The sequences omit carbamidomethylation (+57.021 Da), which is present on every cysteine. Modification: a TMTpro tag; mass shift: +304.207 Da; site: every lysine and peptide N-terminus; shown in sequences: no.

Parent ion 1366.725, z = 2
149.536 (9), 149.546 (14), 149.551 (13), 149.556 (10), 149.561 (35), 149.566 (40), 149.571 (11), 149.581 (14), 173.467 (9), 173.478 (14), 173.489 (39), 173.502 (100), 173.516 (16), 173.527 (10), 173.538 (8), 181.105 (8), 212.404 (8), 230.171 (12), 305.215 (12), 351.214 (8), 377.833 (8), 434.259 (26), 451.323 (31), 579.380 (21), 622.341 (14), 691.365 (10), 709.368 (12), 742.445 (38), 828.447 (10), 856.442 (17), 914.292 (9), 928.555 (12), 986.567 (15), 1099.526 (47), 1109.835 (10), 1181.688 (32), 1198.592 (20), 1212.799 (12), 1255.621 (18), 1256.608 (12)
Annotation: 305.215 -> tag ion, 434.259 -> b1, 451.323 -> y1, 579.380 -> y2, 622.341 -> b3, 691.365 -> b4-H2O, 709.368 -> b4, 742.445 -> y3, 828.447 -> a5, 856.442 -> b5, 928.555 -> y5, 1099.526 -> b7, 1181.688 -> y8, 1198.592 -> b8, 1255.621 -> b9
Best match: ESTSFQDVGPQAPVGSVYQK - 99%
Modified residues: only the fixed ones | Theoretical neutral mass: 2731.4314 Da | Matched intensity: 42% | Order taken from the database: S2-T3, Q6-D7, P10-A12, P13-G15, S16-V17

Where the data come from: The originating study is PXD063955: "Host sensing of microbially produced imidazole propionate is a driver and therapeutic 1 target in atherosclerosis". Sampled organism(s): Mus musculus. Proteolysis: trypsin. Setup: Orbitrap Fusion, HCD.